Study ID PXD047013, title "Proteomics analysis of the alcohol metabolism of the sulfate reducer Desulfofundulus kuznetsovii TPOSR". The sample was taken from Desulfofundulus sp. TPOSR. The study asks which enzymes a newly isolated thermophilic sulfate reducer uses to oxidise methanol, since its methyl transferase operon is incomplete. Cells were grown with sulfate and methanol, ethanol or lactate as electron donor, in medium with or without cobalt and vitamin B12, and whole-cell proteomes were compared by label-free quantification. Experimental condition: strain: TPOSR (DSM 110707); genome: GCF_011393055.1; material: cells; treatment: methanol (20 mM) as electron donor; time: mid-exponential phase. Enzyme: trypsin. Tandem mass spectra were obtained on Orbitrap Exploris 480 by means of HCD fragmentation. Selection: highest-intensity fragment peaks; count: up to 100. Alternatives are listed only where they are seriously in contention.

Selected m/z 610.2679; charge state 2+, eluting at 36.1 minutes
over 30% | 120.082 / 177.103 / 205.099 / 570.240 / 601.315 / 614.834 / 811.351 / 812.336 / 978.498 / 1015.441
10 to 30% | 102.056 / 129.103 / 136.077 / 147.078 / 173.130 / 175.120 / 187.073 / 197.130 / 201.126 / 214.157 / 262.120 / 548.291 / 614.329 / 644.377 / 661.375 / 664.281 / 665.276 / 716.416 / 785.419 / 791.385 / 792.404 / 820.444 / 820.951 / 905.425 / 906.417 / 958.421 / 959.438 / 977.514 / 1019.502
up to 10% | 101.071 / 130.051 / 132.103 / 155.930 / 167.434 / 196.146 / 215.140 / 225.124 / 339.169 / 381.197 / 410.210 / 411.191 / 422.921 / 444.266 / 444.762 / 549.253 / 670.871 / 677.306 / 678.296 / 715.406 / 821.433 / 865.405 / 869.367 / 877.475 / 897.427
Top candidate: GFGFFDRMDQ, secure, 99%
Mods: none
Precursor error: +6.9 ppm
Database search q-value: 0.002
Protein match: NADH dehydrogenase (SAMN02745219_00192, A0A1M6ALH5)
Protein positions: 151-160
Neutral mass: 1218.521 Da
Cleavage: one end was not made by the enzyme
Order taken from the database: G1-F2, R7-M8
Interpreted peaks:
- 101.071: imm Q
- 120.082: imm F
- 130.051: y1-17
- 147.078: y1
- 177.103: a2
- 205.099: b2
- 262.120: b3
- 549.253: y4
- 664.281: y5
- 811.351: y6
- 958.421: b8
- 1015.441: y8